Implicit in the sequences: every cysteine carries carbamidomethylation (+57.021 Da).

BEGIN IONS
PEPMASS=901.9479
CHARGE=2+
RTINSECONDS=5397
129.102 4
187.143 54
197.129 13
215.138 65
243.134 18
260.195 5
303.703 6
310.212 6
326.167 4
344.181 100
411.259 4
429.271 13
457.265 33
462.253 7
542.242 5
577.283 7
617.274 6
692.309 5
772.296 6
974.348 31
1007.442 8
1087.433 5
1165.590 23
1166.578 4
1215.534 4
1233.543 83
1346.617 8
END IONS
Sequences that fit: {"TLEIIPESLDDDSDIK": "99%"}
Mods: none | Theoretical neutral mass: 1801.8833 Da | Mass error: -1.1 ppm | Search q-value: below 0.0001 | Organism: Streptococcus mutans | Neutral mass: 1801.881 Da
Fragment assignments:
y1-H2O: 129.10
a2: 187.14
b2-H2O: 197.13
b2: 215.14
internal LE: 243.13
y2: 260.20
b3-H2O: 326.17
b3: 344.18
a4: 429.27
b4: 457.27
y4: 462.25
internal PESLD: 542.24
y5: 577.28
y11++: 617.27
y6: 692.31
y9: 1007.44
y11-H2O: 1215.53
y11: 1233.54
y12: 1346.62

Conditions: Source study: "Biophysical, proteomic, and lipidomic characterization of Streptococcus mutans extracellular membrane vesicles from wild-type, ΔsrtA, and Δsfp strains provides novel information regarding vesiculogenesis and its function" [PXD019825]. Origin (species): Streptococcus mutans serotype C. Sample details: material: cytoplasmic membrane; medium: Terleckyj defined medium; genotype: srtA deletion. Digestion enzyme: trypsin. Tandem mass spectra were obtained on Q Exactive HF.